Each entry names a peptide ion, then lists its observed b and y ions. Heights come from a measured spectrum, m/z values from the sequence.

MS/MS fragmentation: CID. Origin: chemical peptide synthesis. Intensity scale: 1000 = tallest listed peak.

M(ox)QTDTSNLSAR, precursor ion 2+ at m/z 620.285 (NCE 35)
175.119[70] y1
246.156[256] y2
276.101[739] b2
377.149[614] b3
446.272[263] y4
492.176[32] b4
593.224[404] b5
794.299[49] b7
863.422[348] y8
907.383[167] b8
964.469[1000] y9

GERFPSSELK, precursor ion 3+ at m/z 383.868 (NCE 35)
147.113[88] y1
172.090[30] b3 2+
187.071[241] b2
195.123[5] y3 2+
238.639[88] y4 2+
245.624[106] b4 2+
260.197[933] y2
282.155[18] y5 2+
294.150[767] b5 2+
330.682[474] y6 2+
337.666[857] b6 2+
343.172[137] b3
389.239[31] y3
404.216[32] y7 2+
445.704[491] b8 2+
476.271[771] y4
482.267[1000] y8 2+
490.241[605] b4
502.246[226] b9 2+
546.788[46] y9 2+
563.304[549] y5
587.294[21] b5
660.356[158] y6
674.326[56] b6
761.358[10] b7
807.425[8] y7
890.400[9] b8

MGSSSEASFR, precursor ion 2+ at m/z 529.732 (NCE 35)
175.119[45] y1
189.069[138] b2
276.101[182] b3
305.153[5] y5 2+
322.187[108] y2
348.669[18] y6 2+
363.133[87] b4
392.185[24] y7 2+
409.219[332] y3
435.701[110] y8 2+
450.165[51] b5
464.212[90] y9 2+
480.257[513] y4
579.208[88] b6
609.299[412] y5
650.245[74] b7
696.331[1000] y6
737.277[20] b8
783.363[330] y7
870.395[404] y8
884.345[32] b9
927.417[553] y9